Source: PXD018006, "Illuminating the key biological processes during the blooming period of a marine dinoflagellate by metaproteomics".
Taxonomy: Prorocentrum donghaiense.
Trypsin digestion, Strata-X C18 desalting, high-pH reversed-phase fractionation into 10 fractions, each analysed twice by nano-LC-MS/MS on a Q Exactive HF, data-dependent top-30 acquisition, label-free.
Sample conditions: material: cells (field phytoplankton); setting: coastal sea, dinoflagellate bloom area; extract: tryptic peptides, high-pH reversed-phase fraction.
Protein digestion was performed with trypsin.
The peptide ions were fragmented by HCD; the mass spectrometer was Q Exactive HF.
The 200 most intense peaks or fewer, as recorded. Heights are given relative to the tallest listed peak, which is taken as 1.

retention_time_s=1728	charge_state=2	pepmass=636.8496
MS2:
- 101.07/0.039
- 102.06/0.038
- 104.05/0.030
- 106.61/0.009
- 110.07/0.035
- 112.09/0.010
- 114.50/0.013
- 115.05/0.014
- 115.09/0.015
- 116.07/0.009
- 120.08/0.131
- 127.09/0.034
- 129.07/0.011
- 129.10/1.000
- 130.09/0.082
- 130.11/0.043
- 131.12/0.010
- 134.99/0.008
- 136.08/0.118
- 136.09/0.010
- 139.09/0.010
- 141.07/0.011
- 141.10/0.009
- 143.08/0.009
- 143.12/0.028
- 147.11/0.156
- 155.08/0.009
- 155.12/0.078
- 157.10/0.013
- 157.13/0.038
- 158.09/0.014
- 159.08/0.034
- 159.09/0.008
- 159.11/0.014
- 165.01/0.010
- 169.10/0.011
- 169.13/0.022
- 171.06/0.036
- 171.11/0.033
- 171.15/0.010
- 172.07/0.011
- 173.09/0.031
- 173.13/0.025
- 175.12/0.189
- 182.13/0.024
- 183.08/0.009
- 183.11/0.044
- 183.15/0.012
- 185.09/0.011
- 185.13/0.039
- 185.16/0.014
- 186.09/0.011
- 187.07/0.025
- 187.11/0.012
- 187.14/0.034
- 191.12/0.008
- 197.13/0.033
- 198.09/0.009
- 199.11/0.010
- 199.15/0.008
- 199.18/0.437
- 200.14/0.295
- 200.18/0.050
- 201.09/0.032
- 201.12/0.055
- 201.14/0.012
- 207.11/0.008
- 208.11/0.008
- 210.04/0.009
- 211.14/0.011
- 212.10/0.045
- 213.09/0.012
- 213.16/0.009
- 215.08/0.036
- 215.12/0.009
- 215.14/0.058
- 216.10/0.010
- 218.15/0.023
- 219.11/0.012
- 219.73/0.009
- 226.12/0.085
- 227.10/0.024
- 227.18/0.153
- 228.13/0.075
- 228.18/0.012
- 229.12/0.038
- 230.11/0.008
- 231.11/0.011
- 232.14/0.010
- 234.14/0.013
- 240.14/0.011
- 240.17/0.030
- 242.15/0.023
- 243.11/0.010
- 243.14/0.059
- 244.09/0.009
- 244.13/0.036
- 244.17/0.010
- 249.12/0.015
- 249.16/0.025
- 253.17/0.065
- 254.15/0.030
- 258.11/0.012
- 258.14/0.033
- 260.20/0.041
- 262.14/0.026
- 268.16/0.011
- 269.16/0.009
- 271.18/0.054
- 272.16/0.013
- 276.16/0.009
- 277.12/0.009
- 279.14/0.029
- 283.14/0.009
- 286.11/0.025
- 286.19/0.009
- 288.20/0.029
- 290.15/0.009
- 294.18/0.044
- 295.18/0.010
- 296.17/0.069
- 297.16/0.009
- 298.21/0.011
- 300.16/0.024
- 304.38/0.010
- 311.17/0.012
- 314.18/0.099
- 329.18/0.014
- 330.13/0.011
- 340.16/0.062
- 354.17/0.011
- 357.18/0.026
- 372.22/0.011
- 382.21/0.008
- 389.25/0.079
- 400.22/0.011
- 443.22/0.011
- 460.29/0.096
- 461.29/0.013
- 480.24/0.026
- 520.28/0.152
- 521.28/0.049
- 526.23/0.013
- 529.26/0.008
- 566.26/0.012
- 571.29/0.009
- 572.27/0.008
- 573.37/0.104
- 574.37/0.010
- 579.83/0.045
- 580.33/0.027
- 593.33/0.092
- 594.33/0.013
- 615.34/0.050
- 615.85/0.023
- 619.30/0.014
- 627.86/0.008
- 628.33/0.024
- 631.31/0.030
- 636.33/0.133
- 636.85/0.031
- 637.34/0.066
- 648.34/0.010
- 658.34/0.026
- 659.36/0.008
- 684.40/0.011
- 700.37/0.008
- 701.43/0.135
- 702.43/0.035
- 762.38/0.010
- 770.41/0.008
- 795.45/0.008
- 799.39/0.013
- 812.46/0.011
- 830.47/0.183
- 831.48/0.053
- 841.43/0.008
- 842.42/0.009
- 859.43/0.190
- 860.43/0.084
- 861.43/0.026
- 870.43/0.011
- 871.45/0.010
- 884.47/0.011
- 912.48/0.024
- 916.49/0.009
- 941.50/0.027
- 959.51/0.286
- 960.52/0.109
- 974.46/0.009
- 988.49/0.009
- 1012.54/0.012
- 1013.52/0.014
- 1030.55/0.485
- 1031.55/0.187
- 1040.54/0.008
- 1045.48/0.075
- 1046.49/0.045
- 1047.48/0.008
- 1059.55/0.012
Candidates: {"(+43.01)-AKAEEQLATLR": 0.85}
Chemical formula: C53H93N17O19
Bonds covered: 10 of 10
Stretches of unproven order: none
Annotated peaks: 175.12 [y1], 288.20 [y2], 389.25 [y3], 460.29 [y4], 573.37 [y5], 701.43 [y6], 830.47 [y7], 959.51 [y8], 1030.55 [y9], 579.83 [y10++], 115.05 [b1], 243.14 [b2], 314.18 [b3], 443.22 [b4], 572.27 [b5], 158.09 [y1-NH3], 271.18 [y2-NH3], 372.22 [y3-NH3], 684.40 [y6-NH3], 812.46 [y7-H2O], 941.50 [y8-H2O], 1012.54 [y9-H2O], 1013.52 [y9-NH3], 226.12 [b2-NH3], 296.17 [b3-H2O], 297.16 [b3-NH3], 286.19 [a3], 628.33 [parent-NH3++], 636.85 [parent++], 311.17 [int(KAE-H2O)], 329.18 [int(KAE)], 330.13 [int(AEE)], 101.07 [immonium Q], 102.06 [immonium E], 112.09 [immonium R-NH3], 461.29 [y4 isotope], 574.37 [y5 isotope], 580.33 [y10++ isotope], 702.43 [y6 isotope], 831.48 [y7 isotope], 960.52 [y8 isotope], 1031.55 [y9 isotope]